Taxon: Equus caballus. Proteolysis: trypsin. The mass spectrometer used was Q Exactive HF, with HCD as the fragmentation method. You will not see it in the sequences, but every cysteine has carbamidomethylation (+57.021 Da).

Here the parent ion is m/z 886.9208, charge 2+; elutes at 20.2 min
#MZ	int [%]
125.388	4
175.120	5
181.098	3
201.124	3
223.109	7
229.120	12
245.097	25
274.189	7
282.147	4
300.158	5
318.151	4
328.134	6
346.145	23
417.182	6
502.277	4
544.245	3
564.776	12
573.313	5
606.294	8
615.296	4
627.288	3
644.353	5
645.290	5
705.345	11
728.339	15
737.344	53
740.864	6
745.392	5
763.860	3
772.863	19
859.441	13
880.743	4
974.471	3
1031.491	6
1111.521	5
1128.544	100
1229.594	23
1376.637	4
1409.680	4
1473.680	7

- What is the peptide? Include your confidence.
  VEAPM(ox)TPGDNTAANNVR
Assignment confidence: near certain
Also possible: none in contention

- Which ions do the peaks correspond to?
  175.12 -> y1 | 201.12 -> a2 | 229.12 -> b2 | 245.10 -> internal-PM(ox) | 274.19 -> y2 | 282.15 -> b3-H2O | 300.16 -> b3 | 328.13 -> internal-PM(ox)T-H2O | 346.15 -> internal-PM(ox)T | 417.18 -> internal-APM(ox)T | 502.28 -> y4 | 544.25 -> b5 | 564.78 -> y11++ | 573.31 -> y5 | 606.29 -> y12-H2O++ | 615.30 -> y12++ | 627.29 -> b6-H2O | 644.35 -> y6 | 645.29 -> b6 | 705.35 -> y14-CH4SO++ | 728.34 -> y14-H2O++ | 737.34 -> y14++ | 740.86 -> y15-CH4SO++ | 745.39 -> y7 | 763.86 -> y15-H2O++ | 772.86 -> y15++ | 859.44 -> y8 | 974.47 -> y9 | 1031.49 -> y10 | 1111.52 -> y11-NH3 | 1128.54 -> y11 | 1229.59 -> y12 | 1376.64 -> y13 | 1409.68 -> y14-CH4SO | 1473.68 -> y14

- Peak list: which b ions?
  b2, b3, b5 and b6.